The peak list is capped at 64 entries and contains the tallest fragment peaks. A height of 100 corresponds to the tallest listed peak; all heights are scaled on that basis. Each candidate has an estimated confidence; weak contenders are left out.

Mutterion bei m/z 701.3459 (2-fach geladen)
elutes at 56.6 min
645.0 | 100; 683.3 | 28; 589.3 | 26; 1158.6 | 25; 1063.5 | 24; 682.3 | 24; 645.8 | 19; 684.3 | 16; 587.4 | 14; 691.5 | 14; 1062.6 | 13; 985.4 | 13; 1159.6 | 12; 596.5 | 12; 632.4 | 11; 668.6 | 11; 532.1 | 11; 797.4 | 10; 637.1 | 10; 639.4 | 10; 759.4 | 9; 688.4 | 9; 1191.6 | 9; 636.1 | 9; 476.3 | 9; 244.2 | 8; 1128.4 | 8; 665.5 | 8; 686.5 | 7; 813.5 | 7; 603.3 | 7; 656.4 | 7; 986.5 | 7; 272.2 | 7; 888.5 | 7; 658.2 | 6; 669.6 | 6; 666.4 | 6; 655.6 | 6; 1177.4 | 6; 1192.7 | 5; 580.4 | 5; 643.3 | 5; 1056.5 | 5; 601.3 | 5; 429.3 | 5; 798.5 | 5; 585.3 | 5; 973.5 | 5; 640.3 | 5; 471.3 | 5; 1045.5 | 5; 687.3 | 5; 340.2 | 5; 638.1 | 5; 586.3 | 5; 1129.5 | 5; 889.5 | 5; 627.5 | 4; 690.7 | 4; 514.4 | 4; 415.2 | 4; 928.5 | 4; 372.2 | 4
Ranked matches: {"LPEC(pam)EAVC(cam)GKPK": "fairly confident"}
PTMs: propionamide on C4 and carbamidomethylation on C8; Elemental formula: C59H100N16O19S2; Calculated monoisotopic mass: 1400.6792 Da; Explained intensity: 47%; Backbone bonds with an ion: 10 of 11; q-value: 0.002; Measured neutral mass: 1400.677 Da; Stretches of unproven order: P11-K12
Ion assignments: 244.2 y2 | 372.2 y3 | 429.3 y4 | 589.3 y5 | 688.4 y6 | 759.4 y7 | 888.5 y8 | 1062.6 y9 | 532.1 y9(2+) | 1191.6 y10 | 596.5 y10(2+) | 645.0 y11(2+) | 340.2 b3 | 514.4 b4 | 643.3 b5 | 813.5 b7 | 973.5 b8 | 1158.6 b10 | 1045.5 y9-NH3 | 587.4 y10-H2O(2+) | 636.1 y11-H2O(2+) | 889.5 y8 iso1 | 1159.6 b10 iso1 | 1192.7 y10 iso1

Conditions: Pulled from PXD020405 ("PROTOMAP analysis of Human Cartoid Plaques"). The biological material was derived from Homo sapiens. The sample: material: carotid atherosclerotic plaque tissue; clinical group: carotid atherosclerosis; method: SDS-PAGE in-gel tryptic digest, label-free LC-MS/MS; fraction: gel band 22. Digested with trypsin. Fragmented by CID. Low-resolution MS/MS; allow 0.5 m/z on fragment masses.